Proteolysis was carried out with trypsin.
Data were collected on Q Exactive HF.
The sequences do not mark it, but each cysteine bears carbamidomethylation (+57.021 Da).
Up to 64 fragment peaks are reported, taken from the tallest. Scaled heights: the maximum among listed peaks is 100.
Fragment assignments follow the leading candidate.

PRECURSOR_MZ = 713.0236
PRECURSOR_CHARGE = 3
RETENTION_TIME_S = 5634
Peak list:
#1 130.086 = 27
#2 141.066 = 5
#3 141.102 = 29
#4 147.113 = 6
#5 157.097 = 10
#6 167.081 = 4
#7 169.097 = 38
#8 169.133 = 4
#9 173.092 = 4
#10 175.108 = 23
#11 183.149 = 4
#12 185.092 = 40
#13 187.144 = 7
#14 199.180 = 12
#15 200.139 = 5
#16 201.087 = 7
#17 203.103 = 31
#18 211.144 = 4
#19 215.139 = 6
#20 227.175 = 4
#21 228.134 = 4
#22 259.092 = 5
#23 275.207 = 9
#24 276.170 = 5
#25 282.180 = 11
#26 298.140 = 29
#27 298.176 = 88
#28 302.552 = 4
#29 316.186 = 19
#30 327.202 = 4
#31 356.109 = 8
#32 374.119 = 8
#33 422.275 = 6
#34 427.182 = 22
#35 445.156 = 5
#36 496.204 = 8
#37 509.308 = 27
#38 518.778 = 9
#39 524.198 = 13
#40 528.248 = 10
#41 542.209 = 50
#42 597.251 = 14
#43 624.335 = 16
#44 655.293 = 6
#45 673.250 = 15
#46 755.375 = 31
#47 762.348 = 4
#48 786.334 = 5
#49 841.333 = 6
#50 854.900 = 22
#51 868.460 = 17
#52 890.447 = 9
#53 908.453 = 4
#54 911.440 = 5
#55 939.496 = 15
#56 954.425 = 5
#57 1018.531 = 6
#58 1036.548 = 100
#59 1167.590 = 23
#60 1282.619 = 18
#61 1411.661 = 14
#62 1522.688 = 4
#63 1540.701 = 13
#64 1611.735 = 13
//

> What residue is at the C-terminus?
Residue: lysine (K).

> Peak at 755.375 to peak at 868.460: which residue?
The interval measures 113.085 and matches leucine or isoleucine (L/I), residue mass 113.084.

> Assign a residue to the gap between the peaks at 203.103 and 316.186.
The gap amounts to 113.083; the matching residue is leucine or isoleucine (L/I) at residue mass 113.084.

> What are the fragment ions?
1036.548: y9
298.176: b3-H2O
542.209: internal PAEED
185.092: b2-H2O
169.097: internal PA
203.103: b2
755.375: y6
298.140: internal PAE
141.102: internal PA-CO
509.308: y4
130.086: y1-NH3
1167.590: y10
175.108: a2
854.900: y15(2+)
427.182: internal PAEE
316.186: b3
1282.619: y11
868.460: y7
624.335: y5
939.496: y8
673.250: internal PAEEDM
1411.661: y12
1540.701: y13
1611.735: y14
199.180: internal IL-CO
282.180: internal LPA
528.248: internal PAIMD
275.207: y2
518.778: y9(2+)
356.109: internal EED-H2O
374.119: internal EED
201.087: internal AE
187.144: internal TI-CO
147.113: y1
422.275: y3
215.139: internal TI
1018.531: y9-H2O
259.092: internal EE
911.440: y16(2+)
276.170: internal FK
445.156: internal AEED
173.092: internal AE-CO
1522.688: y13-H2O
211.144: internal LP
227.175: internal IL
183.149: internal LP-CO

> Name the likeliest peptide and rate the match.
TTILPAEEDMPAIMDSFKK
Reliability: near certain